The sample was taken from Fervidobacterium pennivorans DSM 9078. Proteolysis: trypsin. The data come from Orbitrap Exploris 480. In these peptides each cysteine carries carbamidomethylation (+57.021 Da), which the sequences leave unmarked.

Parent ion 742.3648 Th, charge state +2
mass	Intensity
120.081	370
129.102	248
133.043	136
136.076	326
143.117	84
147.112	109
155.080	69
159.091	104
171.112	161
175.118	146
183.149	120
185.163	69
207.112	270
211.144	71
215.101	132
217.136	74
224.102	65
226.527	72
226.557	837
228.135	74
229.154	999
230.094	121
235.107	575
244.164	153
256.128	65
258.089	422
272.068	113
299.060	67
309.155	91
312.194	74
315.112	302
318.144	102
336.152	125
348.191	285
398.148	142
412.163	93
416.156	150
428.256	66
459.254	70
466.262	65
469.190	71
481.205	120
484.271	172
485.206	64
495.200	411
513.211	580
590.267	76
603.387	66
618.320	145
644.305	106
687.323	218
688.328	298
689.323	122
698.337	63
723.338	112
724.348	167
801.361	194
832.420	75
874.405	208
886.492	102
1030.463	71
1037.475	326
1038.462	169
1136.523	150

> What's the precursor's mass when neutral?
By the relation M = (m/z − 1.00728) × 2, M is 1482.715 Da.

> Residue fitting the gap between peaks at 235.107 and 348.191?
A difference of 113.084 is observed; it matches leucine or isoleucine (L/I), residue mass 113.084.

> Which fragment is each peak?
120.081,F immonium
129.102,y1-H2O
136.076,Y immonium
147.112,y1
159.091,W immonium
207.112,a2
235.107,b2
244.164,y2
336.152,y7-NH3++
348.191,b3
416.156,internal WND
459.254,y5
688.328,y7
874.405,y8
1037.475,y9
1136.523,y10

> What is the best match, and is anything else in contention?
SFLVYWNDSGAPK
Reliability: confident
Could also be: n/a
Probable second peptide in the scan: KLFTIPGEPPNLLNPPTGCR [z=3] - y1 175.118, y5 590.267, b5 603.387, y6 687.323, y7 801.361